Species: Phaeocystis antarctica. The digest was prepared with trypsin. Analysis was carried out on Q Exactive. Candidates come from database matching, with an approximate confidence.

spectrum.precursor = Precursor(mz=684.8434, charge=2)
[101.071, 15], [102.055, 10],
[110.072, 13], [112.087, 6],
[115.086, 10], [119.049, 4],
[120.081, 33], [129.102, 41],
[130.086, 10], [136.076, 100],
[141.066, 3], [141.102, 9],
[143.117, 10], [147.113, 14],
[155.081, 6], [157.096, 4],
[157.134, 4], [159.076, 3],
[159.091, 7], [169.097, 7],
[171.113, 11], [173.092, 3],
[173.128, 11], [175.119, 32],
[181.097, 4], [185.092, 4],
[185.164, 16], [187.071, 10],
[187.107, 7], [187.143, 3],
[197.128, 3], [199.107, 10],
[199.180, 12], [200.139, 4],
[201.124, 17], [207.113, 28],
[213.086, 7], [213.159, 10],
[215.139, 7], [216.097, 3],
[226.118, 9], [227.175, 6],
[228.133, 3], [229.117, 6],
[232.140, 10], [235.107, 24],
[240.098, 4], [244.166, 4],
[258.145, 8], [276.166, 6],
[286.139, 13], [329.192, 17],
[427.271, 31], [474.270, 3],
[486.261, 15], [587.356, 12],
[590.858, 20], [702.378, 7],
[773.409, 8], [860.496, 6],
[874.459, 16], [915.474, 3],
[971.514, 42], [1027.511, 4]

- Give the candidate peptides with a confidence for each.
  AYYPTADLLEGR, confident

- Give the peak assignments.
  - imm(E), 102.055
- imm(R-NH3), 112.087
- imm(Y), 136.076
- y1, 175.119
- a2, 207.113
- y2, 232.140
- b2, 235.107
- y4, 474.270
- y9++, 486.261
- y5, 587.356
- y6, 702.378
- y7, 773.409
- y8, 874.459
- y9, 971.514

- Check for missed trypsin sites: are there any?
  None present.

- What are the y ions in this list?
  y1, y2, y4, y5, y6, y7, y8 and y9.

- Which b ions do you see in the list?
  b2.

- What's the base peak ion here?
  For m/z 136.076, the assignment is imm(Y): the immonium ion of tyrosine.